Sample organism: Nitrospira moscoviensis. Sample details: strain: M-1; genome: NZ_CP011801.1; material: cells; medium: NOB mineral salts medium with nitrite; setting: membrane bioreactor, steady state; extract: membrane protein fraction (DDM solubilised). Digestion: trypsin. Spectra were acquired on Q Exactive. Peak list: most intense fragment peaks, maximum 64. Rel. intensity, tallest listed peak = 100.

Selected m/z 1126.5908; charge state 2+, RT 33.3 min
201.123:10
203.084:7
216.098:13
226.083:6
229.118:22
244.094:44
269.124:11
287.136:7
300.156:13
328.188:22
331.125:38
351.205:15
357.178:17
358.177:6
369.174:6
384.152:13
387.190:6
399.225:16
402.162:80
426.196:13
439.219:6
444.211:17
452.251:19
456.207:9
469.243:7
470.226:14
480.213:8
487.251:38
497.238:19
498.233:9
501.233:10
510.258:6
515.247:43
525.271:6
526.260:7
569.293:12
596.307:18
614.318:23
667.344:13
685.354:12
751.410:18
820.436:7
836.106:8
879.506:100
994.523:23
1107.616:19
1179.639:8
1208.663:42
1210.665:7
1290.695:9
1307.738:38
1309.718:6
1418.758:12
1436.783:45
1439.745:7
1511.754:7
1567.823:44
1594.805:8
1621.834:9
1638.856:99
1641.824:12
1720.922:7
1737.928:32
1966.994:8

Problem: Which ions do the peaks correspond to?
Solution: y(3) +GFK at 351.205 | y(4) +T at 452.251 | y(8) at 879.506 | y(9) +D at 994.523 | y(10) +L at 1107.616 | y(11) +T at 1208.663 | y(12) +V at 1307.738 | y(13) +E at 1436.783 | y(14) +M at 1567.823 | y(15) +A at 1638.856 | y(16) +V at 1737.928 | b(3) +ASQ at 287.136 | b(4) +D at 402.162 | b(5) +L at 515.247 | b(6) +V at 614.318 | b(7) +A at 685.354 | y(12)-NH3 at 1290.695 | y(13)-H2O at 1418.758 | y(15)-NH3 at 1621.834 | b(3)-H2O at 269.124 | b(4)-H2O at 384.152 | b(5)-H2O at 497.238 | b(6)-H2O at 596.307 | b(7)-H2O at 667.344 | a(5) at 487.251 | int. VT at 201.123 | int. AM at 203.084 | int. SQ at 216.098 | int. DL at 229.118 | int. QD at 244.094 | int. DLV at 328.188 | int. SQD at 331.125 | int. QDL at 357.178 | int. TLDG at 387.190 | int. DLVA at 399.225 | int. SQDL at 444.211

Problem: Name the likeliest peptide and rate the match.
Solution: {"ASQDLVAMEVTLDGRTITGFK": "99%"}